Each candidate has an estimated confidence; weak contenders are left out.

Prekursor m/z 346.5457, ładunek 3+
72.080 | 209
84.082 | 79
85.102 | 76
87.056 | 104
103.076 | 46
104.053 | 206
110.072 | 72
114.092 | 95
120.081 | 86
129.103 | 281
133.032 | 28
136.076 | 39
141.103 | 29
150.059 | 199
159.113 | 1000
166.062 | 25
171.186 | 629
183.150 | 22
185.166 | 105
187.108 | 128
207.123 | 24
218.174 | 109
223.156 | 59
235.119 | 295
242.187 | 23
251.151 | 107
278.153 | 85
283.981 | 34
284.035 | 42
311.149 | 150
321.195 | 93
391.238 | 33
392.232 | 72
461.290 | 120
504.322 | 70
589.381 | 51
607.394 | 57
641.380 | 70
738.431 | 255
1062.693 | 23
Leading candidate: SVIPHILKM
Confidence: very high, 99%
Modified residues: none
Molecular formula: C48H84N12O11S
Calculated monoisotopic mass: 1036.6103 Da
Error: +4.8 ppm
Matched intensity: 61%
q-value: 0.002
From protein: Nuclear receptor subfamily 2 group C member 1 (NR2C1, P13056)
Taxon: Homo sapiens
Residues whose order the peaks leave open: S1-V2
What each peak is:
72.080 | 209 V immonium
84.082 | 79 K-NH3 immonium
85.102 | 76 none
87.056 | 104 none
103.076 | 46 none
104.053 | 206 M immonium
110.072 | 72 H immonium
114.092 | 95 none
120.081 | 86 none
129.103 | 281 none
133.032 | 28 none
136.076 | 39 none
141.103 | 29 none
150.059 | 199 y1
159.113 | 1000 a2
166.062 | 25 none
171.186 | 629 none
183.150 | 22 none
185.166 | 105 none
187.108 | 128 b2
207.123 | 24 internal-PH-CO
218.174 | 109 none
223.156 | 59 internal-HI-CO
235.119 | 295 internal-PH
242.187 | 23 internal-LK
251.151 | 107 internal-HI
278.153 | 85 y2
283.981 | 34 none
284.035 | 42 none
311.149 | 150 none
321.195 | 93 y5^2+
391.238 | 33 y3
392.232 | 72 none
461.290 | 120 internal-IPHI
504.322 | 70 y4
589.381 | 51 internal-PHILK
607.394 | 57 none
641.380 | 70 y5
738.431 | 255 y6
1062.693 | 23 none

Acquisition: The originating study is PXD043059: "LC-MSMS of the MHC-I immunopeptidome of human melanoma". The origin of the sample is Homo sapiens. Sample details: extract: MHC class I immunoprecipitated peptides. Note that the peptides were measured with no protease digestion. Data acquired on orbitrap.